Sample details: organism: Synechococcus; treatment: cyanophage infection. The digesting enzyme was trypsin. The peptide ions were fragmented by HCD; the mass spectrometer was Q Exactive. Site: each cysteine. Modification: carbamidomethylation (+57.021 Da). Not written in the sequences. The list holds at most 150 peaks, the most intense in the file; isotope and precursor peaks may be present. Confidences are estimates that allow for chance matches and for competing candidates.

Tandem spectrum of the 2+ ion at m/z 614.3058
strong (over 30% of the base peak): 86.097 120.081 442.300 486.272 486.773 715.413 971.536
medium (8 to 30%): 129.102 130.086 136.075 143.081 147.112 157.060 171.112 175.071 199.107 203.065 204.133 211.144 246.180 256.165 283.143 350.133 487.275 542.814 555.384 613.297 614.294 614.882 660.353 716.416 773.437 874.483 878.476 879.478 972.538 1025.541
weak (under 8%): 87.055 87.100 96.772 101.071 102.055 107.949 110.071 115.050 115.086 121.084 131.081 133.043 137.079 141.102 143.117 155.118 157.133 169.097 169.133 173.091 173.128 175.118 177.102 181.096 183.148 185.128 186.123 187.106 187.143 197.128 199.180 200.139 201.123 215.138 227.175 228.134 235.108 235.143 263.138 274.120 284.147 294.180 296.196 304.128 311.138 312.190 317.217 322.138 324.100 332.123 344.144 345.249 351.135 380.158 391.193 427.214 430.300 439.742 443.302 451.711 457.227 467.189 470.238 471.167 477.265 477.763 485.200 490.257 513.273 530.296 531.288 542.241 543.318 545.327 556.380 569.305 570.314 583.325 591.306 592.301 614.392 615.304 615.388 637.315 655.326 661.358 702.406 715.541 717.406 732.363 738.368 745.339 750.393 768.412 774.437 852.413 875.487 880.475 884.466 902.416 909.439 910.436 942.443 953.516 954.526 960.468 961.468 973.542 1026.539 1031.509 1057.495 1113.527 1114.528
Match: SDFYCLPVVK (0.99)
Chemical formula: C57H86N12O16S
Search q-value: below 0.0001
Observed mass: 1226.597 Da
Assignments:
  86.097 imm L/I
  120.081 imm F
  715.413 y_6
  442.300 y_4
  878.476 y_7
  136.075 imm Y
  283.143 internal FY-CO
  350.133 b_3
  203.065 b_2
  716.416 y_6 isotope
  555.384 y_5
  147.112 y_1
  211.144 internal LP
  129.102 y_1-H2O
  246.180 y_2
  879.478 y_7 isotope
  1025.541 y_8
  130.086 y_1-NH3
  175.071 a_2
  197.128 internal PV
  443.302 y_4 isotope
  121.084 imm F isotope
  439.742 y_7++
  87.100 imm L/I isotope
  296.196 internal PVV
  322.138 a_3
  311.138 internal FY
  1026.539 y_8 isotope
  169.133 internal PV-CO
  324.100 internal YC
  471.167 internal FYC
  274.120 internal CL
  470.238 internal CLPV
  133.043 imm C(cam)
  513.273 y_8++
  351.135 b_3 isotope
  183.148 internal LP-CO
  345.249 y_3
  137.079 imm Y isotope
  332.123 b_3-H2O
  284.147 internal FY-CO isotope
  880.475 y_7 2nd isotope